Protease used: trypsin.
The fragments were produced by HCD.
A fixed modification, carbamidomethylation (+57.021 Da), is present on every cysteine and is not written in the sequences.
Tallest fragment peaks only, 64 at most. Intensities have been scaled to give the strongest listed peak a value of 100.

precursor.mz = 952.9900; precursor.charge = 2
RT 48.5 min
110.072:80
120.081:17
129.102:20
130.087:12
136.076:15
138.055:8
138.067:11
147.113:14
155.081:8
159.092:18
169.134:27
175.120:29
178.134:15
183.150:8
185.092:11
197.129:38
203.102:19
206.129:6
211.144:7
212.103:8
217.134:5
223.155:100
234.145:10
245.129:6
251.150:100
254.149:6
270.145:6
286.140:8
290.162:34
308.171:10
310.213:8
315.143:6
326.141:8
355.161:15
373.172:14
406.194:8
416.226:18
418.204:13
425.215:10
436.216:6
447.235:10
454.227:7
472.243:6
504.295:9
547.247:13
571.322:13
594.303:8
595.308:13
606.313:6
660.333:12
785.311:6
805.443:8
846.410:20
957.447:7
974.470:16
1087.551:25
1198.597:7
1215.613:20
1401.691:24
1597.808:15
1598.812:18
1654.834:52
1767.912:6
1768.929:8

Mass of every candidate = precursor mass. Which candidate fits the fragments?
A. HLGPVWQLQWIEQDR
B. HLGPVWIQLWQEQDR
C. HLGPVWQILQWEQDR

(A)
For the b and y ions, the match counts are 15 for A, 12 for B and 13 for C.

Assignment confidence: firm
Fragment matches:
y1: 175.120
y3: 418.204
y4: 547.247
y5: 660.333
y6: 846.410
y7: 974.470
y8: 1087.551
y9: 1215.613
y10: 1401.691
y12: 1597.808
y13: 1654.834
y14: 1767.912
b2: 251.150
b3: 308.171
b5: 504.295
y7-NH3: 957.447
b3-H2O: 290.162
b13-NH3: 1598.812
a2: 223.155
int GP: 155.081
int PV-CO: 169.134
int PV: 197.129
int GPV: 254.149
int WQ: 315.143
imm H: 110.072
imm W: 159.092
y14 M+1: 1768.929